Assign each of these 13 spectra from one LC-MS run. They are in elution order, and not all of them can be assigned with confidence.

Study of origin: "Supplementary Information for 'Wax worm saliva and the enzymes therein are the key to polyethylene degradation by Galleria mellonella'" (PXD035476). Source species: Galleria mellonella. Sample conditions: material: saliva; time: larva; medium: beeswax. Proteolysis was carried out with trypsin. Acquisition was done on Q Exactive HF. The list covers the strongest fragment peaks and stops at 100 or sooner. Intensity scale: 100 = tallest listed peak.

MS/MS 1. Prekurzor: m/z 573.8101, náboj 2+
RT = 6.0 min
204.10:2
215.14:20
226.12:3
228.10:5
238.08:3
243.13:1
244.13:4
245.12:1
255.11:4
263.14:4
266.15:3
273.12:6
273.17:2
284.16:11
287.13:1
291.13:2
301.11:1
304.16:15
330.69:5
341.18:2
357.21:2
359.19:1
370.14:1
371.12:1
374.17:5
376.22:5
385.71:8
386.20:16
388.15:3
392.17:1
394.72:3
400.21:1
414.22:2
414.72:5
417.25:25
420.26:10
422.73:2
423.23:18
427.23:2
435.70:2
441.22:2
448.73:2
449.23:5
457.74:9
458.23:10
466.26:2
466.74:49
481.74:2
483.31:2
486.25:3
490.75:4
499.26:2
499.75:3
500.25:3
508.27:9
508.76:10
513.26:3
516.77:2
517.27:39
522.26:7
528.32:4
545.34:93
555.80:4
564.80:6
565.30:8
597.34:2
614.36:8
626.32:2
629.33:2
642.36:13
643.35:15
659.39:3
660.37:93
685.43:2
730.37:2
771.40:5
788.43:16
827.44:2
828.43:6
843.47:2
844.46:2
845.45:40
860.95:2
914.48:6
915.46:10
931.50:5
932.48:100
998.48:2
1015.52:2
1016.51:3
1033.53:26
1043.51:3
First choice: LTSGQN[Deamidated]KIER [confident]
Monoisotopic mass: 1145.6041 Da; Intensity explained: 84%; Order not fixed by the main ion series: E9-R10
Matched peaks: 304.16 y2 +ER | 417.25 y3 +I | 545.34 y4 +K | 660.37 y5 +N[Deamidated] | 330.69 y5 2+ | 788.43 y6 +Q | 394.72 y6 2+ | 845.45 y7 +G | 423.23 y7 2+ | 932.48 y8 +S | 466.74 y8 2+ | 1033.53 y9 +T | 517.27 y9 2+ | 215.14 b2 +LT | 359.19 b4 +SG | 730.37 b7 +QN[Deamidated]K | 843.47 b8 +I | 287.13 y2-NH3 | 528.32 y4-NH3 | 642.36 y5-H2O | 643.35 y5-NH3 | 771.40 y6-NH3 | 385.71 y6-H2O 2+ | 386.20 y6-NH3 2+ | 827.44 y7-H2O | 828.43 y7-NH3 | 414.22 y7-H2O 2+ | 414.72 y7-NH3 2+ | 914.48 y8-H2O | 915.46 y8-NH3 | 457.74 y8-H2O 2+ | 458.23 y8-NH3 2+ | 1015.52 y9-H2O | 1016.51 y9-NH3 | 508.27 y9-H2O 2+ | 284.16 b3-H2O | 341.18 b4-H2O | 564.80 p-H2O 2+ | 565.30 p-NH3 2+ | 243.13 internal IE | 244.13 internal N[Deamidated]K | 255.11 internal SGQ-H2O | 273.12 internal SGQ | 301.11 internal GQN[Deamidated] | 357.21 internal N[Deamidated]KI | 374.17 internal TSGQ | 388.15 internal SGQN[Deamidated]

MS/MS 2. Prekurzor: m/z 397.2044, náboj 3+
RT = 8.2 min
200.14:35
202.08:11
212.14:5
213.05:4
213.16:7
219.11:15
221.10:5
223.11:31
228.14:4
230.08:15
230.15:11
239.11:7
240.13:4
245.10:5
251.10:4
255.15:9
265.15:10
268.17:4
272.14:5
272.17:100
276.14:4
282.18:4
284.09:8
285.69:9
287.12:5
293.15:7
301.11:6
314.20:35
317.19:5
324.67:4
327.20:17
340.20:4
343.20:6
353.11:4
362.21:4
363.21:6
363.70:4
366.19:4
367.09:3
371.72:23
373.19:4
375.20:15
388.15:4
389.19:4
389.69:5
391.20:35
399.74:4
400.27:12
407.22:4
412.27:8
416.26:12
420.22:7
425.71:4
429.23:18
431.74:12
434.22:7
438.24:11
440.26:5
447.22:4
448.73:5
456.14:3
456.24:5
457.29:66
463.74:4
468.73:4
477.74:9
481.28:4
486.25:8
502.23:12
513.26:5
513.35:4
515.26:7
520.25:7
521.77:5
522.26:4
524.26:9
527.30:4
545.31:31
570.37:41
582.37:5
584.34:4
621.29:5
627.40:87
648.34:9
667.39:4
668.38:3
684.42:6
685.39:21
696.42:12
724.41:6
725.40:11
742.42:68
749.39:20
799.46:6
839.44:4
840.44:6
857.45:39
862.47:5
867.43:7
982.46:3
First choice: not identified

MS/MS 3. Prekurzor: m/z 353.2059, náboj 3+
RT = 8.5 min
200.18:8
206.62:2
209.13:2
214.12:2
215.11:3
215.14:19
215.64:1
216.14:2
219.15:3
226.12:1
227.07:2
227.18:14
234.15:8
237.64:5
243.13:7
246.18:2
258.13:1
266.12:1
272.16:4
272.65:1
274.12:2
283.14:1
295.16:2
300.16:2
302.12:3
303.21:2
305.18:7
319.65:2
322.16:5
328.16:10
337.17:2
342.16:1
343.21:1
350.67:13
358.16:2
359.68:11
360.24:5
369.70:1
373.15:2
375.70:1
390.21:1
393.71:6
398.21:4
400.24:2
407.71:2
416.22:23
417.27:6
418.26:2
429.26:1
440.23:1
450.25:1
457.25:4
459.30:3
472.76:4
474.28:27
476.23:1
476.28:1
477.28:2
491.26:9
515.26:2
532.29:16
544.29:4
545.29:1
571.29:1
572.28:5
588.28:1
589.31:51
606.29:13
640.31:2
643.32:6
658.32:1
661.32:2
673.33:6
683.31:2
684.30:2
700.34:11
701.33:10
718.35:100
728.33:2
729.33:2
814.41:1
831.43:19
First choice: LLLEDNK[Carbamidomethyl]R [likely]
Matched peaks: 360.24 y2 +K[Carbamidomethyl]R | 474.28 y3 +N | 237.64 y3 2+ | 589.31 y4 +D | 295.16 y4 2+ | 718.35 y5 +E | 359.68 y5 2+ | 831.43 y6 +L | 416.22 y6 2+ | 472.76 y7 2+ +L | 227.18 b2 +LL | 343.21 y2-NH3 | 457.25 y3-NH3 | 571.29 y4-H2O | 572.28 y4-NH3 | 700.34 y5-H2O | 701.33 y5-NH3 | 350.67 y5-H2O 2+ | 814.41 y6-NH3 | 407.71 y6-NH3 2+ | 215.14 internal LE-CO | 243.13 internal LE | 358.16 internal LED

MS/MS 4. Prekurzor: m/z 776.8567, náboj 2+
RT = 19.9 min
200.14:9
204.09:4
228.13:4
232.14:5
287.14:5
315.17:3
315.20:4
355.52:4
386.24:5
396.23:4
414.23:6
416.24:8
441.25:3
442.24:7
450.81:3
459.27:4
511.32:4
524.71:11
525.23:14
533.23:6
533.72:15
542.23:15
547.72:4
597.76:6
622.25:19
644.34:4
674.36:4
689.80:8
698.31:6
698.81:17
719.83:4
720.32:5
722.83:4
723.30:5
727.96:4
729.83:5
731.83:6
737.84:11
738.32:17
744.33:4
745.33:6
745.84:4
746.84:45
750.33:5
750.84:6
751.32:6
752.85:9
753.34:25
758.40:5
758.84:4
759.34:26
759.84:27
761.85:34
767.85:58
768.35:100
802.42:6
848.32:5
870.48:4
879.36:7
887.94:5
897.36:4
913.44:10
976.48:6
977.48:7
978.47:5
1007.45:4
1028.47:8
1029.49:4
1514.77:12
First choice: NLLENEQSQQVGR and a calcium ion in place of two protons (+37.947 Da), position not fixed by the fragments [possible]
Matched peaks: 232.14 y2 +GR | 459.27 y4 +QV | 674.36 y6 +SQ | 802.42 y7 +Q | 719.83 y12 2+ | 228.13 b2 +NL | 622.25 b5 +LE[Cation:Ca]N | 879.36 b7 +EQ | 442.24 y4-NH3 | 913.44 y8-H2O | 1028.47 y9-NH3 | 597.76 y10-H2O 2+ | 200.14 a2 | 767.85 p-H2O 2+ | 768.35 p-NH3 2+ | 720.32 y12 2+ 13C

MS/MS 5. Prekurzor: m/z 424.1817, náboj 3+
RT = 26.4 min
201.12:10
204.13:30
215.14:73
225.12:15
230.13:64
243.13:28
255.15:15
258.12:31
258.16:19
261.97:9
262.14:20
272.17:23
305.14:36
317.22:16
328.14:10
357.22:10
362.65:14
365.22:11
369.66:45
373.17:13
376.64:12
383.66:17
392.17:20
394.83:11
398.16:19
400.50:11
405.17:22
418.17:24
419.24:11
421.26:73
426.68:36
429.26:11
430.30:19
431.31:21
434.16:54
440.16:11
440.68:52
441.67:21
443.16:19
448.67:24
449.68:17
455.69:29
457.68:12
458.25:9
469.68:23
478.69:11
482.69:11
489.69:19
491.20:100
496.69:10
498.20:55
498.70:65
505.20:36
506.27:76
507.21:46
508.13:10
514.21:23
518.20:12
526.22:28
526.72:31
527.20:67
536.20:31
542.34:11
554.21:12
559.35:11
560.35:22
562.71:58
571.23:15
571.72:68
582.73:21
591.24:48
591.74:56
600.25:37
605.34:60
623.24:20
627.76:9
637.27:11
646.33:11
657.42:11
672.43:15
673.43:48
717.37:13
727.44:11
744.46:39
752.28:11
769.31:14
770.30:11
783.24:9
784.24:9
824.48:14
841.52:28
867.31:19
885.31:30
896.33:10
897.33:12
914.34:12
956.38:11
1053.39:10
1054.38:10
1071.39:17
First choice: AWVLEENEDK, carrying a calcium ion in place of two protons (+37.947 Da) at an undetermined site [probable]
Matched peaks: 262.14 y2 +DK | 914.34 y7 | 457.68 y7 2+ | 507.21 y8 2+ +V | 600.25 y9 2+ +W | 400.50 y9 3+ | 258.12 b2 +AW | 637.27 b5 +VLE[Cation:Ca] | 373.17 y3-H2O | 784.24 y6-NH3 | 896.33 y7-H2O | 448.67 y7-H2O 2+ | 498.20 y8-H2O 2+ | 498.70 y8-NH3 2+ | 591.24 y9-H2O 2+ | 591.74 y9-NH3 2+ | 230.13 a2

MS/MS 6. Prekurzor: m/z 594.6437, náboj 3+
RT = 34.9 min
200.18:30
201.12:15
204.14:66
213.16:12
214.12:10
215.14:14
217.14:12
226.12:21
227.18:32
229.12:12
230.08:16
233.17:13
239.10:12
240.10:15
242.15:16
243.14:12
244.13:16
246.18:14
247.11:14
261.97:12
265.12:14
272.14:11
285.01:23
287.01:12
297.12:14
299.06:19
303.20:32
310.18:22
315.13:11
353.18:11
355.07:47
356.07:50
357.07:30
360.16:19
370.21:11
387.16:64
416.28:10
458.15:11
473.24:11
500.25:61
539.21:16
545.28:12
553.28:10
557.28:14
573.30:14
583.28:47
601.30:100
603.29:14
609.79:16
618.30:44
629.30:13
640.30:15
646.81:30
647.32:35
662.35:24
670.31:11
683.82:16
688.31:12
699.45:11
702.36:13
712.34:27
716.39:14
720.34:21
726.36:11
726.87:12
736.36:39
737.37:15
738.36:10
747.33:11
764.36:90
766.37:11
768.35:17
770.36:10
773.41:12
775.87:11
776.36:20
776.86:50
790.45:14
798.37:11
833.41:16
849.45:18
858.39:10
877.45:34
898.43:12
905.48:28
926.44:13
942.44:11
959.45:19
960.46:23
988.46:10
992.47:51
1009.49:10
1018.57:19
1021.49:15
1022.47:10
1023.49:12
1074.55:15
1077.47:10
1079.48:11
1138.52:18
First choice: unassigned

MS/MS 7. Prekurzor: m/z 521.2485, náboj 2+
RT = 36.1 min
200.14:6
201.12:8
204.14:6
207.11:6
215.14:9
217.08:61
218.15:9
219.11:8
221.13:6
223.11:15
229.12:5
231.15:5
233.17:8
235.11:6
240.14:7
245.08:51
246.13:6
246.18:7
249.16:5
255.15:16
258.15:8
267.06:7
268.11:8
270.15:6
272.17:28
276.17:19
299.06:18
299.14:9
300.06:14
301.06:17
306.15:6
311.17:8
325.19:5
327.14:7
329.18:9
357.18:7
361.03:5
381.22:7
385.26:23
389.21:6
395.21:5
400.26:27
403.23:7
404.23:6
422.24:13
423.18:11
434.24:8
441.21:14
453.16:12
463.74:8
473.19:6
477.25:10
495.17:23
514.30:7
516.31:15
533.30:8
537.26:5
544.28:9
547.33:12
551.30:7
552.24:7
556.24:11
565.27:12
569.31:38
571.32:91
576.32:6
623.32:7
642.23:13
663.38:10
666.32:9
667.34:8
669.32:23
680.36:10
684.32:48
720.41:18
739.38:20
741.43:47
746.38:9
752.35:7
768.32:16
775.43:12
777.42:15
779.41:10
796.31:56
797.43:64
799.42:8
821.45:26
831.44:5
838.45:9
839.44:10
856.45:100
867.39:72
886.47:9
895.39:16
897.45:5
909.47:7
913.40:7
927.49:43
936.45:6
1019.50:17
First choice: DELDFPGVK and a sodium ion in place of a proton (+21.982 Da), position not fixed by the fragments [probable]
Matched peaks: 246.18 y2 +VK | 400.26 y4 +PG | 547.33 y5 +F | 684.32 y6 +D[Cation:Na] | 797.43 y7 +L | 463.74 y8 2+ +E | 245.08 b2 +DE | 495.17 b4 +LD[Cation:Na] | 642.23 b5 +F | 796.31 b7 +PG | 895.39 b8 +V | 666.32 y6-H2O | 779.41 y7-H2O | 217.08 a2 | 768.32 a7 | 867.39 a8

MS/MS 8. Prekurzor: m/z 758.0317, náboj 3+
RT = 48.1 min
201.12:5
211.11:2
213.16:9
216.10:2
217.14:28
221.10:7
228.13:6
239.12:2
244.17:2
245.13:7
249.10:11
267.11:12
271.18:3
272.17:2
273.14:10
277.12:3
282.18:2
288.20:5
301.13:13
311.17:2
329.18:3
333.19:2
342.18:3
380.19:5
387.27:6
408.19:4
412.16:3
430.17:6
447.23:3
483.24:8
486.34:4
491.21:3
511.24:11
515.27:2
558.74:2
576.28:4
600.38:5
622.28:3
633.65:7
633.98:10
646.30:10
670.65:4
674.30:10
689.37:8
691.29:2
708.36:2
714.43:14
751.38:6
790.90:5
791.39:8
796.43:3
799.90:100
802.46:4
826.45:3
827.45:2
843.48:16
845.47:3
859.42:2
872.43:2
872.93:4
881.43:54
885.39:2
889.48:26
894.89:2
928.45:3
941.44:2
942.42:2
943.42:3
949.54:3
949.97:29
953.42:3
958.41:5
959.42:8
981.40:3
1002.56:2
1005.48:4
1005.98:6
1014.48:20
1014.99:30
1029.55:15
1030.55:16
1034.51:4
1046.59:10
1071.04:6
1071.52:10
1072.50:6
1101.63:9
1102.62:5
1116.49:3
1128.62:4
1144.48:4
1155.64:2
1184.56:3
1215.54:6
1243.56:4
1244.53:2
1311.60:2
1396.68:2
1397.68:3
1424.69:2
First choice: no reliable match

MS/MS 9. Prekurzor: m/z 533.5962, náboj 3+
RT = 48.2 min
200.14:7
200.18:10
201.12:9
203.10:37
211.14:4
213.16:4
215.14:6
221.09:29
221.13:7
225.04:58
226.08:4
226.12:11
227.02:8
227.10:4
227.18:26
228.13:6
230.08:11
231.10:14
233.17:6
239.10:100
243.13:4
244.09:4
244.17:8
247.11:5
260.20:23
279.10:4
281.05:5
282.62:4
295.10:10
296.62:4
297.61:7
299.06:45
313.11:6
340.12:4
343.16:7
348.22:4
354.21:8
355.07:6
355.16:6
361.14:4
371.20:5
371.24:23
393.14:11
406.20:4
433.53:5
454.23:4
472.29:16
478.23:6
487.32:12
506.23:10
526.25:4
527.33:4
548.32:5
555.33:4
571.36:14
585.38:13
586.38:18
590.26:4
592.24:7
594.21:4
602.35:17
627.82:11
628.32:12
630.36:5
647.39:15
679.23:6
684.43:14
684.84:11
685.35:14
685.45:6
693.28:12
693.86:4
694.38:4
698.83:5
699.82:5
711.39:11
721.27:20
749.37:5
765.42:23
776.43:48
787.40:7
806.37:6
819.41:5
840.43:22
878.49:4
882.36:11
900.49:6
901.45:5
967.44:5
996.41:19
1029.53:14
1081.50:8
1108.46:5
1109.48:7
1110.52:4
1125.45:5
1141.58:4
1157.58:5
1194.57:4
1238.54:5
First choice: TENPQEIYDNILK + a sodium ion in place of a proton (+21.982 Da) (site open) [probable]
Matched peaks: 260.20 y2 +LK | 487.32 y4 +NI | 244.17 y4 2+ | 602.35 y5 +D | 765.42 y6 +Y | 878.49 y7 +I | 1029.53 y8 +E[Cation:Na] | 1157.58 y9 +Q | 627.82 y10 2+ +P | 684.84 y11 2+ +N | 749.37 y12 2+ +E | 231.10 b2 +TE | 721.27 b6 | 203.10 a2 | 693.28 a6 | 628.32 y10 2+ 13C | 685.35 y11 2+ 13C

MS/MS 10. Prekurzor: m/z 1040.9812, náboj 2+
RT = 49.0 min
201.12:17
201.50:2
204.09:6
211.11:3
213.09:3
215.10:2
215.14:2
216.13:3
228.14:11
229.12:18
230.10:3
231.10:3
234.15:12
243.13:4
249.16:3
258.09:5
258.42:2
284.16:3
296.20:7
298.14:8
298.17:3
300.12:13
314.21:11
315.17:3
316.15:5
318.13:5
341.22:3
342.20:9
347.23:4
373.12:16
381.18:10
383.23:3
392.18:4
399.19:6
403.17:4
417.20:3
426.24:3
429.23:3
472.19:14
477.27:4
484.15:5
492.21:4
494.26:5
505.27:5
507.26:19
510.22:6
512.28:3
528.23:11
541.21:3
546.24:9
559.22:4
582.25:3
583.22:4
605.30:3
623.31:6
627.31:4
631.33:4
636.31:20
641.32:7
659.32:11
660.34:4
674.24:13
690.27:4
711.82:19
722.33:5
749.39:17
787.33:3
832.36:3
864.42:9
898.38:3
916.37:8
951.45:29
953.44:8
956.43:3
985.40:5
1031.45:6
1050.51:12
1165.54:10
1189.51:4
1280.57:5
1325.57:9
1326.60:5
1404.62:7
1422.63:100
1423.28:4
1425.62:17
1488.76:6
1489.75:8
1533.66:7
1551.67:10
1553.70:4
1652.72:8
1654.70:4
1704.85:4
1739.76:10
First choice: LN[Deamidated]LSTEPC[Carbamidomethyl]DVSDIEC[Carbamidomethyl]ISK [probable]
Monoisotopic mass: 2079.9340 Da; Intensity explained: 67%; Order not fixed by the main ion series: L1-N2, S17-K18
Matched peaks: 234.15 y2 +SK | 347.23 y3 +I | 507.26 y4 +C[Carbamidomethyl] | 636.31 y5 +E | 749.39 y6 +I | 864.42 y7 +D | 951.45 y8 +S | 1050.51 y9 +V | 1165.54 y10 +D | 1325.57 y11 +C[Carbamidomethyl] | 1422.63 y12 +P | 711.82 y12 2+ | 1551.67 y13 +E | 1652.72 y14 +T | 1739.76 y15 +S | 229.12 b2 +LN[Deamidated] | 342.20 b3 +L | 429.23 b4 +S | 659.32 b6 +TE | 1031.45 b9 +PC[Carbamidomethyl]D | 216.13 y2-H2O | 1404.62 y12-H2O | 1533.66 y13-H2O | 211.11 b2-H2O | 512.28 b5-H2O | 641.32 b6-H2O | 201.12 a2 | 314.21 a3 | 631.33 a6 | 213.09 internal TE-H2O | 215.10 internal DV | 230.10 internal PC[Carbamidomethyl]-CO | 231.10 internal TE | 243.13 internal IE | 258.09 internal PC[Carbamidomethyl] | 298.14 internal N[Deamidated]LS-H2O | 300.12 internal STE-H2O | 316.15 internal N[Deamidated]LS | 318.13 internal STE | 373.12 internal PC[Carbamidomethyl]D | 403.17 internal IEC[Carbamidomethyl] | 417.20 internal N[Deamidated]LST | 472.19 internal PC[Carbamidomethyl]DV | 559.22 internal PC[Carbamidomethyl]DVS | 674.24 internal PC[Carbamidomethyl]DVSD

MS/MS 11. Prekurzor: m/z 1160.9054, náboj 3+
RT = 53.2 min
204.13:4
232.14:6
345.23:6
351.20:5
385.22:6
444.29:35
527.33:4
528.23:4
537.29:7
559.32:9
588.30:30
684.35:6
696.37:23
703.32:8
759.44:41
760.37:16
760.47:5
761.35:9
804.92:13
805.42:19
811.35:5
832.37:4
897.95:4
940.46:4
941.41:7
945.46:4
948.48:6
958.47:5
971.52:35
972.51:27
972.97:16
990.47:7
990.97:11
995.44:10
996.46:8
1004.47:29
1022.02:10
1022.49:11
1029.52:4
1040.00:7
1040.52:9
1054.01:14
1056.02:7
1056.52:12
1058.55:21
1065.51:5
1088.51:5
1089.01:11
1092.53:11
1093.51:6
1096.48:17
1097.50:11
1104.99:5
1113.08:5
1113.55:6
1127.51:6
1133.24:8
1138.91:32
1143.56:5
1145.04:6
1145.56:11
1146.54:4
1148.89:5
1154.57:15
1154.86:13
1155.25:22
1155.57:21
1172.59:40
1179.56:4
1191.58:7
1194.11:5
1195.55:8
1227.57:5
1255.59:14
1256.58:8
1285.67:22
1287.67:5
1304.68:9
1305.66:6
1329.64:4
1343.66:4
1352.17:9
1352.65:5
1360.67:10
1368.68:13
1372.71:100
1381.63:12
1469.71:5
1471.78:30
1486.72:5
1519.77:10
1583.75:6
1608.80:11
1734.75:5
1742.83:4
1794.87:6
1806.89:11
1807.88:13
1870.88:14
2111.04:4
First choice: IRDM[Oxidation]IDQGFYITNTGEHVSINSPDSIDVLGR via the M+2 peak [confident]
Monoisotopic mass: 3477.6834 Da; Intensity explained: 59%; Order not fixed by the main ion series: I1-D3, M4-D6, Q7-G8, G15-E16, P23-D24, S25-I26, G30-R31
Matched peaks: 232.14 y2 +GR | 345.23 y3 +L | 444.29 y4 +V | 559.32 y5 +D | 759.44 y7 +SI | 971.52 y9 +PD | 1058.55 y10 +S | 1172.59 y11 +N | 1285.67 y12 +I | 1372.71 y13 +S | 1471.78 y14 +V | 804.92 y15 2+ +H | 897.95 y17 2+ +GE | 948.48 y18 2+ +T | 2111.04 y20 +TN | 1056.02 y20 2+ | 1194.11 y22 2+ +YI | 385.22 b3 +IRD | 760.37 b6 +M[Oxidation]ID | 945.46 b8 +QG | 1092.53 b9 +F | 1255.59 b10 +Y | 1368.68 b11 +I | 1469.71 b12 +T | 1583.75 b13 +N | 1870.88 b16 +TGE | 1004.47 b17 2+ +H | 1054.01 b18 2+ +V | 1097.50 b19 2+ +S | 1155.57 y11-NH3 | 696.37 b6-CH4SO | 1191.58 b10-CH4SO | 1088.51 b19-H2O 2+ | 1089.01 b19-NH3 2+ | 1145.04 b20-H2O 2+ | 1145.56 b20-NH3 2+ | 1138.91 p-CH4SO 3+ | 1154.57 p-NH3 3+ | 528.23 internal PDSID | 805.42 y15 2+ 13C | 1056.52 y20 2+ 13C

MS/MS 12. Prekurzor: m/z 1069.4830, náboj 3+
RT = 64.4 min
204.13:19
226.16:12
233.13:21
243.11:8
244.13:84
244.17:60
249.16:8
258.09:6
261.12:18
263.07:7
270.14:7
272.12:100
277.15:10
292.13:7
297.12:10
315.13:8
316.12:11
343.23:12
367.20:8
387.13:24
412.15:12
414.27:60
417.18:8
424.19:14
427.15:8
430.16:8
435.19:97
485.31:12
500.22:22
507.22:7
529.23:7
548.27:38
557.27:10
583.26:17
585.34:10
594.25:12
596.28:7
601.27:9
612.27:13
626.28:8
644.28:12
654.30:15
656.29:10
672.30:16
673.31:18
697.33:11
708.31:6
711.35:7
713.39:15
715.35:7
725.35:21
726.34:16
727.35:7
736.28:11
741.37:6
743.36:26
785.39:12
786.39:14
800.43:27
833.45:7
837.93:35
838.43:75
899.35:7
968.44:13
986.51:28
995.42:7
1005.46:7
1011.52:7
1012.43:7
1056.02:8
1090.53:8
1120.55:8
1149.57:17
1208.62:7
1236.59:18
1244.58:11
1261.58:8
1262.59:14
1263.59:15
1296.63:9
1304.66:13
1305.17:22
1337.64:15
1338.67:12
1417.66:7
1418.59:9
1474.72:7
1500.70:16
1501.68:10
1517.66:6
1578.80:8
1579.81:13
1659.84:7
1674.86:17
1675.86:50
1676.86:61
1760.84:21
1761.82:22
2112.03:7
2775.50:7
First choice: [Carbamidomethyl]-DVYIYQEGEEYPYYTSYWSQNQVPK [likely] or D[Carbamidomethyl]VYIYQEGEEYPYYTSYWSQNQVPK [unlikely]
The doubt is over which residue is modified.
Matched peaks, taking the likeliest candidate: 244.17 y2 +PK | 343.23 y3 +V | 585.34 y5 +NQ | 713.39 y6 +Q | 800.43 y7 +S | 986.51 y8 +W | 1149.57 y9 +Y | 1236.59 y10 +S | 1337.64 y11 +T | 1500.70 y12 +Y | 1760.84 y14 +PY | 272.12 b2 +[Carbamidomethyl]-DV | 435.19 b3 +Y | 548.27 b4 +I | 711.35 b5 +Y | 968.44 b7 +QE | 226.16 y2-H2O | 417.18 b3-H2O | 244.13 a2 | 297.12 internal QEG-H2O | 315.13 internal QEG | 316.12 internal EGE | 424.19 internal YPY | 612.27 internal PYYTS

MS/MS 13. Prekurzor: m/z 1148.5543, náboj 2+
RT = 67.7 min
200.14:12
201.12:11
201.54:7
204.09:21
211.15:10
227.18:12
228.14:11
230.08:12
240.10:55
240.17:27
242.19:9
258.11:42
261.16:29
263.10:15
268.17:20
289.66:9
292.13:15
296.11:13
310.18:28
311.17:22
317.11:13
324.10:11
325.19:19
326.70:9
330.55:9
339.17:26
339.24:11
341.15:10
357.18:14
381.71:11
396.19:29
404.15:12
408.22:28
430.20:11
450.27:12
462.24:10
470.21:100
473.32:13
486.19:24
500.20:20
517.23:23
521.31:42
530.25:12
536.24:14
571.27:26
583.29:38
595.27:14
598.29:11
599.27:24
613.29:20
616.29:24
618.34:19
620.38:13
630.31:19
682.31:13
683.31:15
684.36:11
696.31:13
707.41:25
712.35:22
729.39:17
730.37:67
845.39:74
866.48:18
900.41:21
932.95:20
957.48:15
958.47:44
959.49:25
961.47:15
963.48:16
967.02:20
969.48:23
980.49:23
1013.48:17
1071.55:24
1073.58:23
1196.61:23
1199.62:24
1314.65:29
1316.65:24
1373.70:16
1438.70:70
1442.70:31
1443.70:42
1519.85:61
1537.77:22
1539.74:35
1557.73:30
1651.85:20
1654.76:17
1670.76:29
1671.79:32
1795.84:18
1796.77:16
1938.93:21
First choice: EQVGPINN[Deamidated]GADQLIDFIC[Carbamidomethyl]YK via the M+1 peak [probable]
Monoisotopic mass: 2294.0889 Da; Intensity explained: 40%; Order not fixed by the main ion series: E1-Q2, G4-I6, G9-A10, Y19-K20
Matched peaks: 310.18 y2 +YK | 470.21 y3 +C[Carbamidomethyl] | 583.29 y4 +I | 730.37 y5 +F | 845.39 y6 +D | 958.47 y7 +I | 1071.55 y8 +L | 1199.62 y9 +Q | 1314.65 y10 +D | 1442.70 y12 +GA | 1557.73 y13 +N[Deamidated] | 1671.79 y14 +N | 1938.93 y17 +GPI | 258.11 b2 +EQ | 357.18 b3 +V | 1539.74 y13-H2O | 1654.76 y14-NH3 | 932.95 y16-NH3 2+ | 961.47 y17-NH3 2+ | 240.10 b2-H2O | 339.17 b3-H2O | 396.19 b4-H2O | 268.17 internal GPI | 325.19 internal PIN | 1443.70 y12 13C